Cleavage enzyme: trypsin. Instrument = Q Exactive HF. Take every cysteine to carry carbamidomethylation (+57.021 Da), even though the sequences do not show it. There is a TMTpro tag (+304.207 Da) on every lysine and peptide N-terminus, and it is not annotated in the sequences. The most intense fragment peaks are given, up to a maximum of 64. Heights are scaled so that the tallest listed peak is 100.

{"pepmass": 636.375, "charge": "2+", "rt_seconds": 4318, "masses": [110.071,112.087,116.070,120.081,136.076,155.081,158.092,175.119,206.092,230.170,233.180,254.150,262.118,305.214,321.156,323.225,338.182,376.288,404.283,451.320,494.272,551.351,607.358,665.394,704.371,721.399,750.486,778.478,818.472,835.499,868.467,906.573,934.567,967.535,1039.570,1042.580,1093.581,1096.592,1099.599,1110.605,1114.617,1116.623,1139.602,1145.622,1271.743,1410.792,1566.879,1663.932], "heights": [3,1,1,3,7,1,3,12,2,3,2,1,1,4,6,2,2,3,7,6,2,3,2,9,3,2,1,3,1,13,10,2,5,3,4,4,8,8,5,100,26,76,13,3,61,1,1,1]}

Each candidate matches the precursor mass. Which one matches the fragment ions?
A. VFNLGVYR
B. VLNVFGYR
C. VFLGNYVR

Option A. Matched b and y ion counts: 12 for A, 5 for B and 6 for C.

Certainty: 99%
Peak annotations: Imm-R-NH3 112.087, Imm-F 120.081, Imm-Y 136.076, y1-NH3 158.092, y1 175.119, tag ion 305.214, y2-NH3 321.156, y2 338.182, a1 376.288, b1 404.283, y4 494.272, b2 551.351, y5 607.358, b3 665.394, y6-NH3 704.371, y6 721.399, a4 750.486, b4 778.478, b5-NH3 818.472, b5 835.499, y7 868.467, a6 906.573, b6 934.567, parent 1271.743